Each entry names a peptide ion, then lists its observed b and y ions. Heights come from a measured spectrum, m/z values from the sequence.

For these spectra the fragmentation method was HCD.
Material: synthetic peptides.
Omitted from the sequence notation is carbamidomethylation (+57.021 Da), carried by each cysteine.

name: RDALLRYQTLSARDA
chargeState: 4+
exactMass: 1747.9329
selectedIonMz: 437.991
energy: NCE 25
mz: [260.130, 272.135, 343.172, 361.183, 363.224, 373.209, 432.220, 439.914, 444.756, 456.257, 508.785, 519.252, 559.309, 615.851, 632.336, 647.349]
intensity: [5, 1, 9, 3, 4, 3, 13, 2, 5, 5, 32, 100, 76, 7, 6, 2]
annotation: ["y5++", "b2+", "b3+", "y3+", "b6++", "b9+++", "y4+", "b11+++", "b7++", "b4+", "b8++", "y5+", "b9++", "b10++", "y6+", "y11++"]

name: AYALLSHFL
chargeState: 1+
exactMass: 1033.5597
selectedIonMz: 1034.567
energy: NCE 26
mz: [306.145, 416.229, 419.229, 503.261, 532.313, 616.345, 619.345, 729.429, 756.404, 800.466, 903.472]
intensity: [7, 67, 20, 64, 8, 29, 11, 13, 58, 14, 100]
annotation: ["b3+", "y3+", "b4+", "y4+", "b5+", "y5+", "b6+", "y6+", "b7+", "y7+", "b8+"]

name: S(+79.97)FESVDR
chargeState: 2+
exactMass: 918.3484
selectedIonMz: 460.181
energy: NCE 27
mz: [175.119, 290.146, 303.148, 315.074, 389.214, 444.117, 476.246, 605.289, 752.357]
intensity: [13, 9, 1, 3, 11, 2, 100, 58, 15]
annotation: ["y1+", "y2+", "y5++", "b2+", "y3+", "b3+", "y4+", "y5+", "y6+"]

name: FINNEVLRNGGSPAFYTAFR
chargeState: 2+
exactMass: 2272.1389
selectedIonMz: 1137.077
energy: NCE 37
mz: [175.119, 261.160, 375.203, 393.224, 489.246, 494.272, 618.288, 722.360, 735.378, 828.436, 949.979, 972.494, 986.542, 1007.000, 1059.526, 1116.547, 1173.569, 1287.612, 1301.660, 1469.750, 1616.818]
intensity: [100, 26, 22, 17, 11, 22, 40, 10, 17, 30, 17, 44, 21, 15, 22, 20, 52, 62, 36, 21, 22]
annotation: ["y1+", "b2+", "b3+", "y3+", "b4+", "y4+", "b5+", "y13++", "b14++", "y15++", "y17++", "y8+", "b8+", "y18++", "y9+", "y10+", "y11+", "y12+", "b12+", "b14+", "b15+"]

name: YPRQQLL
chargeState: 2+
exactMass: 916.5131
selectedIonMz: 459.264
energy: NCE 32
mz: [132.102, 245.186, 261.123, 273.145, 337.174, 377.732, 393.716, 417.224, 545.283, 657.404, 673.342, 754.457, 786.426]
intensity: [26, 14, 2, 4, 36, 5, 3, 7, 19, 16, 100, 63, 19]
annotation: ["y1+", "y2+", "b2+", "b4++", "b5++", "y6++", "b6++", "b3+", "b4+", "y5+", "b5+", "y6+", "b6+"]

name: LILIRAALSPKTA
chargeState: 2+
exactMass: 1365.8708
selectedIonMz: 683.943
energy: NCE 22
mz: [191.103, 227.175, 340.259, 416.250, 503.282, 514.317, 570.859, 588.895, 609.445, 616.366, 639.419, 751.519, 758.441, 864.603, 914.542, 951.635, 1140.710, 1176.783]
intensity: [11, 8, 5, 47, 32, 3, 11, 16, 5, 5, 100, 8, 3, 34, 3, 66, 5, 11]
annotation: ["y2+", "b2+", "b3+", "y4+", "y5+", "y10++", "y11++", "b11++", "b5+", "y6+", "b12++", "b7+", "y8+", "b8+", "y9+", "b9+", "y11+", "b11+"]

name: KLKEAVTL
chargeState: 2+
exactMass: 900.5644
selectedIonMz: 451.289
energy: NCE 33
mz: [132.102, 233.150, 242.186, 285.684, 335.218, 370.281, 385.742, 499.324, 570.361, 660.393, 669.429, 770.477, 773.477]
intensity: [42, 100, 19, 2, 4, 5, 7, 4, 20, 9, 58, 26, 7]
annotation: ["y1+", "y2+", "b2+", "b5++", "b6++", "b3+", "b7++", "b4+", "b5+", "y6+", "b6+", "b7+", "y7+"]

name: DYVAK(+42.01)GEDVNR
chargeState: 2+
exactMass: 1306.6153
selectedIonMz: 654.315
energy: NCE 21
mz: [175.119, 279.098, 289.162, 378.166, 388.230, 430.217, 449.203, 465.736, 503.257, 515.270, 596.801, 619.309, 632.300, 676.330, 689.321, 805.373, 859.427, 920.400, 930.464, 1019.468, 1029.532, 1133.511]
intensity: [3, 48, 9, 42, 4, 6, 22, 20, 11, 48, 2, 35, 10, 4, 100, 4, 39, 2, 71, 3, 13, 1]
annotation: ["y1+", "b2+", "y2+", "b3+", "y3+", "y7++", "b4+", "y8++", "y4+", "y9++", "y10++", "b5+", "y5+", "b6+", "y6+", "b7+", "y7+", "b8+", "y8+", "b9+", "y9+", "b10+"]

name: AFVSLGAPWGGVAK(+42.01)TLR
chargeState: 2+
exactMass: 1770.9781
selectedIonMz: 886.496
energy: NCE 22
mz: [175.119, 219.113, 318.181, 389.251, 405.213, 518.297, 559.356, 563.822, 575.319, 599.341, 627.851, 630.393, 646.356, 684.393, 727.909, 729.462, 777.444, 786.483, 843.505, 929.488, 986.509, 1029.584, 1126.637, 1142.599, 1197.674, 1213.636, 1254.695, 1367.779, 1383.742, 1454.811]
intensity: [2, 3, 3, 4, 4, 5, 2, 8, 6, 3, 1, 4, 30, 4, 10, 1, 5, 3, 7, 2, 1, 2, 100, 2, 9, 1, 29, 3, 2, 4]
annotation: ["y1+", "b2+", "b3+", "y3+", "b4+", "b5+", "y4+", "y10++", "b6+", "y11++", "y12++", "y5+", "b7+", "y13++", "y14++", "y6+", "y15++", "y7+", "y8+", "b9+", "b10+", "y9+", "y10+", "b12+", "y11+", "b13+", "y12+", "y13+", "b14+", "y14+"]

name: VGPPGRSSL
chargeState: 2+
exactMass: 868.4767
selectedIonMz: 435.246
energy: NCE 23
mz: [157.097, 254.150, 308.674, 357.201, 385.711, 519.289, 616.341, 713.394, 770.416]
intensity: [3, 2, 1, 100, 14, 2, 19, 5, 6]
annotation: ["b2+", "b3+", "y6++", "y7++", "y8++", "y5+", "y6+", "y7+", "y8+"]

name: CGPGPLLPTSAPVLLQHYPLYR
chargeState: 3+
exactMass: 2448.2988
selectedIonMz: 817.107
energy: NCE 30
mz: [175.119, 218.059, 315.112, 372.134, 424.724, 545.296, 548.319, 582.270, 695.354, 699.898, 711.382, 735.417, 778.933, 829.457, 848.441, 869.969, 877.983, 893.455, 934.525, 976.500, 980.487, 991.067, 1039.594, 1089.584, 1116.631, 1202.668, 1398.789, 1754.959]
intensity: [6, 8, 6, 11, 1, 2, 17, 8, 17, 15, 12, 4, 2, 2, 16, 4, 100, 2, 20, 11, 1, 4, 12, 8, 2, 5, 16, 4]
annotation: ["y1+", "b2+", "b3+", "b4+", "y6++", "y8++", "y4+", "b6+", "b7+", "y11++", "y5+", "y12++", "y13++", "y14++", "y6+", "b17++", "y15++", "b9+", "y16++", "y7+", "b10+", "y17++", "y18++", "y8+", "y20++", "y9+", "y11+", "y15+"]

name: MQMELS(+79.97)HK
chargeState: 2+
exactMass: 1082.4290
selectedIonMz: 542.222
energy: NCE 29
mz: [147.113, 260.106, 284.172, 391.147, 451.170, 693.297, 824.337]
intensity: [17, 100, 17, 10, 10, 9, 60]
annotation: ["y1+", "b2+", "y2+", "b3+", "y3+", "y5+", "y6+"]

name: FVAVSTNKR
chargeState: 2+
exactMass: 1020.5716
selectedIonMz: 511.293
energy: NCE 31
mz: [175.119, 247.144, 303.214, 318.181, 352.706, 388.225, 417.250, 437.759, 504.282, 518.305, 605.329, 704.405, 775.442, 874.510]
intensity: [7, 45, 1, 30, 7, 40, 4, 16, 1, 7, 48, 29, 100, 3]
annotation: ["y1+", "b2+", "y2+", "b3+", "y6++", "y7++", "b4+", "y8++", "b5+", "y4+", "b6+", "y6+", "y7+", "y8+"]

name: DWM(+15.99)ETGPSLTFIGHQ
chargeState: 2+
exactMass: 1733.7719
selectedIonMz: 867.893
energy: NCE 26
mz: [147.076, 284.135, 302.114, 341.157, 449.149, 454.241, 500.267, 578.192, 579.301, 601.309, 679.239, 702.357, 717.340, 736.261, 810.380, 815.441, 920.345, 999.526, 1033.430, 1056.547, 1134.477, 1157.595, 1281.546, 1286.638, 1394.630, 1433.673]
intensity: [14, 12, 22, 60, 54, 28, 3, 27, 2, 30, 23, 38, 25, 13, 3, 10, 1, 73, 3, 100, 2, 51, 1, 24, 1, 3]
annotation: ["y1+", "y2+", "b2+", "y3+", "b3+", "y4+", "y9++", "b4+", "y11++", "y5+", "b5+", "y6+", "y13++", "b6+", "y14++", "y7+", "b8+", "y9+", "b9+", "y10+", "b10+", "y11+", "b11+", "y12+", "b12+", "y13+"]